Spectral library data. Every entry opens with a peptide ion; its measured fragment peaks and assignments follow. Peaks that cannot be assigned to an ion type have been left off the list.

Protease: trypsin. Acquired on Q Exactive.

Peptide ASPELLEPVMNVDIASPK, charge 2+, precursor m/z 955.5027
[147.113,30] <y1+>;
[185.092,22] <int(SP)>;
[197.129,24] <int(PV)>;
[199.108,61] <int(PE-CO)>;
[227.103,359] <int(PE)>;
[227.176,28] <int(LL)>;
[243.134,35] <int(EL)>;
[244.166,58] <y2+>;
[314.135,67] <int(SPE)>;
[331.198,42] <y3+>;
[340.187,371] <int(PEL)>;
[367.161,31] <b4-H2O+>;
[385.172,63] <b4+>;
[402.236,32] <y4+>;
[427.219,31] <int(SPEL)>;
[442.213,32] <int(PVMN)>;
[453.271,70] <int(PELL)>;
[460.187,21] <int(MNVD)>;
[480.246,43] <b5-H2O+>;
[498.257,110] <b5+>;
[515.320,77] <y5+>;
[541.278,50] <int(PVMNV)>;
[582.315,68] <int(PELLE)>;
[593.331,41] <b6-H2O+>;
[611.340,53] <b6+>;
[630.348,73] <y6+>;
[656.306,113] <int(PVMNVD)>;
[729.421,35] <y7+>;
[843.453,47] <y8+>;
[974.495,70] <y9+>;
[1152.603,44] <y11-H2O+>;
[1170.623,1000] <y11+>;
[1281.648,67] <y12-H2O+>;
[1299.670,231] <y12+>;
[1412.748,210] <y13+>
Reliability: almost certain, 99%